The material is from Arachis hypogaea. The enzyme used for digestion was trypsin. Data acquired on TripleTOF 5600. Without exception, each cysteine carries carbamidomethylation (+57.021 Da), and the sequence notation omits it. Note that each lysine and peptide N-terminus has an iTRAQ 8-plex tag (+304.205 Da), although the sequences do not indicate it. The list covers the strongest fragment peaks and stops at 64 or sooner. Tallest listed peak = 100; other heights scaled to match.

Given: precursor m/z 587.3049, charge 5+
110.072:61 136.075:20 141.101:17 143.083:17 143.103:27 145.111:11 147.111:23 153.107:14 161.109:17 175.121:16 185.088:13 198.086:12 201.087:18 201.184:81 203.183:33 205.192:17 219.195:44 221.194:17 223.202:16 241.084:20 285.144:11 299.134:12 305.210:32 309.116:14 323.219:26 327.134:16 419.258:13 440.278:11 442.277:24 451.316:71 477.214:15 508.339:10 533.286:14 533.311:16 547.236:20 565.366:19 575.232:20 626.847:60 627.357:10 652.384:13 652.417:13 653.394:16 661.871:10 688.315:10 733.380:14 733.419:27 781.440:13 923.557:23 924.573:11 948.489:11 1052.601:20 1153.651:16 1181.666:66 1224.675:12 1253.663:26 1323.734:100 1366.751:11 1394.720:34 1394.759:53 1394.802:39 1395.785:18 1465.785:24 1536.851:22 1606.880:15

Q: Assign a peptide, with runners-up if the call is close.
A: KGEEEAAAAAAAEGGTEESNK
Est. probability: 0.99

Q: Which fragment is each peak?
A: 305.210 whole tag, 451.316 y1+, 565.366 y2+, 626.847 b6++, 652.384 y3+, 733.419 b9++, 781.440 y4+, 1052.601 b4+, 1181.666 b5+, 1323.734 b7+, 1394.759 b8+, 1465.785 b9+, 1536.851 b10+

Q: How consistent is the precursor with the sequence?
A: theoretical_mz=587.3111; error=-10.5 ppm.

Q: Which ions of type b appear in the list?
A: b4, b5, b6, b7, b8, b9 and b10.

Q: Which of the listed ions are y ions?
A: y1, y2, y3 and y4.

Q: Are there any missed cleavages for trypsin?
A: 1, C-terminal to K1.